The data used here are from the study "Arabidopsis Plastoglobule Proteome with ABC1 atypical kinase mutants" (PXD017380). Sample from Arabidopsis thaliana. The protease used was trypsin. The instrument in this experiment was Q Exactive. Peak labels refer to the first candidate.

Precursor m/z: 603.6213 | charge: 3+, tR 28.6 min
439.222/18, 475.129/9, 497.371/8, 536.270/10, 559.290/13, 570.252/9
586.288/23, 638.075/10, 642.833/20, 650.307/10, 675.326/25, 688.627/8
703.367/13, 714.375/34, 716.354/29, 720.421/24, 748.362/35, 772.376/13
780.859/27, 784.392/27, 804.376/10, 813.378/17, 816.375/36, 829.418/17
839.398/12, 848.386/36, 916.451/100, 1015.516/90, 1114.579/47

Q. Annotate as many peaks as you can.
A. y3 at 439.222, y4 at 586.288, y5 at 714.375, y6 at 829.418, y14^2 at 848.386, y7 at 916.451, y8 at 1015.516, y9 at 1114.579

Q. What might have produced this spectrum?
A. LAEM(+15.99)SM(+15.99)VVSDKFYEK (99%)

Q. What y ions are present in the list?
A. y3, y4, y5, y6, y7, y8, y9 and y14.

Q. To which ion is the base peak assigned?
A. m/z: 916.451 | Ion: y7 | Description: the last 7 residues (SDKFYEK), charge 1+

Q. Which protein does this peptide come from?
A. Uncharacterized protein (C24_LOCUS12690, A0A5S9XDM1), residues 518 to 532; it is shared, with other genes numbering 4.